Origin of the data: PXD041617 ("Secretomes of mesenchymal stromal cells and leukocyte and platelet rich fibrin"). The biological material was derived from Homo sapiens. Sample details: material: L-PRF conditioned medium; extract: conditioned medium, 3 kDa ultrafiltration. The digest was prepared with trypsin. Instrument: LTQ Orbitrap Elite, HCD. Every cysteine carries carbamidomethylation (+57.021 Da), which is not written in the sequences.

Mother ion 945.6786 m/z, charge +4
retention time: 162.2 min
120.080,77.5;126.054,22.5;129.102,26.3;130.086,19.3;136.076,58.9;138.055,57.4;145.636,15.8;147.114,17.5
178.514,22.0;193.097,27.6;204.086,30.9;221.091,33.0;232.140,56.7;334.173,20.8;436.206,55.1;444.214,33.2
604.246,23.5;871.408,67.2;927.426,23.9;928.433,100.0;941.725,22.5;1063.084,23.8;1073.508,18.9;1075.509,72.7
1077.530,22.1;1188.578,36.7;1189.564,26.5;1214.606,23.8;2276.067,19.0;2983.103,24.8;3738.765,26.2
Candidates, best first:
  GYIPVEGAWTFGQTMYTDADECVIFGPGLCPN(deam)GR (prob. 0.90)
Modified residues: deamidation on N32
Monoisotopic mass: 3778.6742 Da
Error: +2.9 ppm
Intensity explained: 60%
Backbone bonds with an ion: 9 of 33
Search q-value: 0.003
Protein match: Latent-transforming growth factor beta-binding protein 2 (LTBP2, Q14767)
Residues: 1468-1501
Protein's organism: Homo sapiens
Residues whose order the peaks leave open: G1-Y2, P4-V23, P27-L29, P31-N32, G33-R34
Fragment assignments:
m/z 232.140: y2
m/z 444.214: y4
m/z 604.246: y5
m/z 871.408: y8
m/z 436.206: y8++
m/z 928.433: y9
m/z 1075.509: y10
m/z 1188.578: y11
m/z 221.091: b2
m/z 334.173: b3
m/z 193.097: a2
m/z 120.080: imm(F)
m/z 136.076: imm(Y)